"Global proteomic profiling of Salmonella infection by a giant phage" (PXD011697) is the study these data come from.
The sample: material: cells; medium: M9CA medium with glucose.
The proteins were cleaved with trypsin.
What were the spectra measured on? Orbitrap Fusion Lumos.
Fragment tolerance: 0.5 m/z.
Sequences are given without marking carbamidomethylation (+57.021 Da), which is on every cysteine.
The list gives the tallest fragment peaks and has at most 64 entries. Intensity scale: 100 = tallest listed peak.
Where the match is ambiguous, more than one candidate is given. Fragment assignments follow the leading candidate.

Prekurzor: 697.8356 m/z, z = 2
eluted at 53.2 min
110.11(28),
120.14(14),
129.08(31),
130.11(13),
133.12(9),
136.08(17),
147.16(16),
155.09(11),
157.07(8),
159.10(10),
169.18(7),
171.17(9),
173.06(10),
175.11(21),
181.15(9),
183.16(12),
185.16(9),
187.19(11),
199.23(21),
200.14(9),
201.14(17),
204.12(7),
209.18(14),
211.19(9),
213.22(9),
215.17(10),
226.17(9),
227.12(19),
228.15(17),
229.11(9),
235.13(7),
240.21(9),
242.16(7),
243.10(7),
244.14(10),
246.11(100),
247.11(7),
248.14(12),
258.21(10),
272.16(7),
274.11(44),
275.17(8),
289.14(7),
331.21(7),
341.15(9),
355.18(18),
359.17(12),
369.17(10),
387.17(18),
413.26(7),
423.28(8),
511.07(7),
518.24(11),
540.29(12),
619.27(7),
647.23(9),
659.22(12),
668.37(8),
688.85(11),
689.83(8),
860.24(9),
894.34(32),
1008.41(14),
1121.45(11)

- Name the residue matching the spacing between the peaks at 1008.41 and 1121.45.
  Delta = 113.04; match: leucine or isoleucine (L/I) (residue mass 113.08).

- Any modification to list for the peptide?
  No modifications to list.

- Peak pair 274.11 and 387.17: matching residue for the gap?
  The interval measures 113.06 and matches leucine or isoleucine (L/I), residue mass 113.08.

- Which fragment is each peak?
  y1 +K at 147.16; y2 +T at 248.14; y4 +YE at 540.29; y5 +Q at 668.37; y7 +PE at 894.34; y8 +N at 1008.41; y9 +I at 1121.45; b2 +CL at 274.11; b3 +I at 387.17; y1-H2O at 129.08; b3-H2O at 369.17; a1 at 133.12; a2 at 246.11; a3 or y3-H2O at 359.17; p-H2O^2+ at 688.85; imm(Y) at 136.08

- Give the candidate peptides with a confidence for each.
  CLINPEQYETK - 0.99